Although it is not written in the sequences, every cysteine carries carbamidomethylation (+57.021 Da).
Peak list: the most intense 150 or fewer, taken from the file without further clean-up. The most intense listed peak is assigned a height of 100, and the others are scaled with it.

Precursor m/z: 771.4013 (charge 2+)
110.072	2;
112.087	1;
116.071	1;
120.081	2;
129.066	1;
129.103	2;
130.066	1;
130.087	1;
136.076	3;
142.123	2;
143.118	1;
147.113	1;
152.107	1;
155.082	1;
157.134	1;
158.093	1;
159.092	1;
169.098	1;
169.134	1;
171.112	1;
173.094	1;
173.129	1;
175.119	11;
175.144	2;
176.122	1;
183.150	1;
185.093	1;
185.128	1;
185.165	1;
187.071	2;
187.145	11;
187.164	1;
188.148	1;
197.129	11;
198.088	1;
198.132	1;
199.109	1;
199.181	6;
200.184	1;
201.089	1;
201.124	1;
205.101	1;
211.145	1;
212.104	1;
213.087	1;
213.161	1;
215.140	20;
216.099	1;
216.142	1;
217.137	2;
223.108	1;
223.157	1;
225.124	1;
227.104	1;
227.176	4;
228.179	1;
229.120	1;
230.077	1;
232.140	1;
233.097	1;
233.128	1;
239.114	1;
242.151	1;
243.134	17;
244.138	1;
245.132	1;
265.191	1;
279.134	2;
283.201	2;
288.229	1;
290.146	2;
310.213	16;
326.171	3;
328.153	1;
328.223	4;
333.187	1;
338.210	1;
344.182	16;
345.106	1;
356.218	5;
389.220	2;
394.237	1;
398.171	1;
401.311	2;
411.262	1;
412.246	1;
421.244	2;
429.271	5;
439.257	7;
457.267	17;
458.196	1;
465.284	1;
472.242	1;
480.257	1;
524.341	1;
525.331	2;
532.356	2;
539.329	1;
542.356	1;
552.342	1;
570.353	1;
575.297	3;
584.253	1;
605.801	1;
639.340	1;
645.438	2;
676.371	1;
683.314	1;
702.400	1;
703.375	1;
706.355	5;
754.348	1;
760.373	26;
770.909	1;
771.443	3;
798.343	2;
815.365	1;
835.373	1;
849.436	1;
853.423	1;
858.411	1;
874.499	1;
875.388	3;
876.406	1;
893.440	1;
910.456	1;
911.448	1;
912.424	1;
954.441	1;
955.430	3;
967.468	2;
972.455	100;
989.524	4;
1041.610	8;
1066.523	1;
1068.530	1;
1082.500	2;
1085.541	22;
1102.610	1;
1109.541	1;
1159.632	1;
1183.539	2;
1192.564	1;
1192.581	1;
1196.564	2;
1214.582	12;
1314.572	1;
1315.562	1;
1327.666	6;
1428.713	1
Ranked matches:
  ITLELPDGQWVDR | confident, 99%
PTMs: none | Mass error: -0.3 ppm | Bond coverage: 9 of 12 | From protein: 1,4-alpha-glucan-branching enzyme (SMACR_04163, A0A8S8ZS78) | Protein's organism: Sordaria macrospora | Measured neutral mass: 1540.788 Da | Order not shown by the fragments: P6-D7, G8-Q9, W10-V11
Fragment assignments: 112.09 -> Imm-R-NH3, 158.09 -> y1-NH3, 159.09 -> Imm-W, 175.12 -> y1, 176.12 -> y1 13C, 183.15 -> int LP-CO, 185.09 -> int PD-CO, 187.15 -> a2, 188.15 -> a2 13C, 197.13 -> b2-H2O, 198.13 -> b2-H2O 13C, 211.15 -> int LP, 213.09 -> int PD, 215.14 -> b2, 216.14 -> b2 13C, 225.12 -> int LE-H2O, 243.13 -> int LE, 244.14 -> int LE 13C, 290.15 -> y2, 310.21 -> b3-H2O, 326.17 -> int LPD, 328.22 -> b3, 338.21 -> int LEL-H2O, 344.18 -> int TLE, 356.22 -> int LEL, 398.17 -> int PDGQ, 429.27 -> a4, 439.26 -> b4-H2O, 457.27 -> b4, 542.36 -> a5, 552.34 -> b5-H2O, 570.35 -> b5, 575.30 -> y4, 683.31 -> int PDGQWV, 760.37 -> y6, 954.44 -> y8-H2O, 955.43 -> y8-NH3, 972.46 -> y8, 1085.54 -> y9, 1196.56 -> y10-H2O, 1214.58 -> y10, 1327.67 -> y11, 1428.71 -> y12

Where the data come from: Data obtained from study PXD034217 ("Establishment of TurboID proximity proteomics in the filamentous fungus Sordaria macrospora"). The sample was obtained from Sordaria macrospora. Conditions of this sample: material: mycelium; medium: Sordaria Westergaard's medium with 50 nM biotin and 40 mg/L arginine; time: 4 days growth; treatment: biotin boost 10 µM, 30 min; extract: biotin affinity purification (Strep-Tactin). Proteins were digested with trypsin. Instrument used: Q Exactive HF. Multiply charged fragments may be listed at their singly charged m/z, since the data were charge-deconvoluted.